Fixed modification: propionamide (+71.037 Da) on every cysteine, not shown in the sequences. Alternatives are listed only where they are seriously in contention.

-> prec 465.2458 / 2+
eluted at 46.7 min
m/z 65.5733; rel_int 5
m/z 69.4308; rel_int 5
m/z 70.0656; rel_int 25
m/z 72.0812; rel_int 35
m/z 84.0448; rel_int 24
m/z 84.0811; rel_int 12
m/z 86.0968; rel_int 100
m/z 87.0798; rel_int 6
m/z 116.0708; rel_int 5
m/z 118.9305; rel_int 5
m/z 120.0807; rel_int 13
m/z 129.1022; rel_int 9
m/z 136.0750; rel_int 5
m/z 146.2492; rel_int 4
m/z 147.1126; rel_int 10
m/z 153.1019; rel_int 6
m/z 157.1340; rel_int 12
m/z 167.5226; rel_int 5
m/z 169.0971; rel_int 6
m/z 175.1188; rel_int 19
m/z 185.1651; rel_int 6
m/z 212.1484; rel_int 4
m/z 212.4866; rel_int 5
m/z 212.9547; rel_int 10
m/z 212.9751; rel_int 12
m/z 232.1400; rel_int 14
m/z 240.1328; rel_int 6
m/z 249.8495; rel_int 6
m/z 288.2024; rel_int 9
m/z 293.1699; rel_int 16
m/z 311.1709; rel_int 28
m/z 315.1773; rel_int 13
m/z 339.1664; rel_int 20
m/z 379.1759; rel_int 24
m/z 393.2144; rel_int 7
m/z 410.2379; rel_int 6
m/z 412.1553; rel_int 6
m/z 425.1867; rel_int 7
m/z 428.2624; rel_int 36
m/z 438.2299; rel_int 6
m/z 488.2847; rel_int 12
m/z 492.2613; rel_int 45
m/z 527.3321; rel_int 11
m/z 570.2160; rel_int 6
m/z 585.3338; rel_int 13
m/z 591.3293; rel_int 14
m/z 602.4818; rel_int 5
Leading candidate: (-17.03)-QNLVIM(+15.99)GR
Assignment confidence: high
Next best: -
Modifications: cyclisation to pyroglutamate on the N-terminus and oxidation on M6; Chemical formula: C39H68N12O12S; Precursor error: -3.2 ppm; Backbone bonds with an ion: 5 of 7; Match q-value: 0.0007; Order taken from the database: Q1-L3
Fragment matches:
175.1188  y1
232.1400  y2
379.1759  y3
492.2613  y4
591.3293  y5
339.1664  b3
438.2299  b4
315.1773  y3-CH4SO
428.2624  y4-CH4SO
527.3321  y5-CH4SO
84.0448  a1
311.1709  a3
410.2379  a4
72.0812  imm(V)
86.0968  imm(L/I)

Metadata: The sample originates from Bos taurus. Protein digestion was performed with trypsin. Acquisition instrument: Q Exactive HF.